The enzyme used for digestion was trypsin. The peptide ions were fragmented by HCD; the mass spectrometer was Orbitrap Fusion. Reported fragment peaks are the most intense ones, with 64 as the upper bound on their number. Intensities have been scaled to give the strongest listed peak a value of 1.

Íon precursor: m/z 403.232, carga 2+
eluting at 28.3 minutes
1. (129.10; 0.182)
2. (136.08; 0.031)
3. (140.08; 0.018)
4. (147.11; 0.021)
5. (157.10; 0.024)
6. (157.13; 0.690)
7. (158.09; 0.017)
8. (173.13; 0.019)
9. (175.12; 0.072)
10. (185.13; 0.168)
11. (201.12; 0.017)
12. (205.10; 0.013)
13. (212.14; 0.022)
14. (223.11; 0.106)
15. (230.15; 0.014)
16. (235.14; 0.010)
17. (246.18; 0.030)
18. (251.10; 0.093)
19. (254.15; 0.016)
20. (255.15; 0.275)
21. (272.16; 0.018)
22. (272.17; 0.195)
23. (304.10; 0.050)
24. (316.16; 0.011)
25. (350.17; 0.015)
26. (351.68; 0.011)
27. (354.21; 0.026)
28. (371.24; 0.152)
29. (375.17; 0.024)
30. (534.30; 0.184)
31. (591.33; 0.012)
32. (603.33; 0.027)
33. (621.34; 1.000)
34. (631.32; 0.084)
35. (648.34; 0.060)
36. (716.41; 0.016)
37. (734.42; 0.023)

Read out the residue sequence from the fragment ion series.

The precursor at m/z 403.232 with charge 2+ has a neutral mass of 804.449 Da.

y-ion ladder, read starting at the C-terminus, from H2O plus a proton (19.018):
y1 175.12: +156.10 = R
y2 272.17: +97.05 = P
y3 371.24: +99.07 = V
y4 534.30: +163.06 = Y
y5 621.34: +87.04 = S
y6 734.42: +113.08 = L/I
From: last y ion; to: whole peptide (MH+); difference: 71.04 = A

Reading from the N-terminal end, the b series starts at a proton (1.007):
b2 185.13: +184.12 = perhaps A + L/I (order unknown)
b3 272.16: +87.03 = S

Spectrum assigned to ALSYVPR (calc. 804.449 Da). These steps cannot tell L from I.

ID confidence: 99%
Fragment annotation: 621.34 -> y5; 157.13 -> a2; 255.15 -> y2-NH3; 272.17 -> y2; 534.30 -> y4; 185.13 -> b2; 371.24 -> y3; 223.11 -> internal-SY-CO; 251.10 -> internal-SY; 175.12 -> y1; 136.08 -> Imm-Y; 603.33 -> y5-H2O; 354.21 -> y3-NH3; 734.42 -> y6; 173.13 -> internal-LS-CO; 272.16 -> b3; 158.09 -> y1-NH3; 201.12 -> internal-LS; 254.15 -> b3-H2O; 716.41 -> y6-H2O; 350.17 -> internal-SYV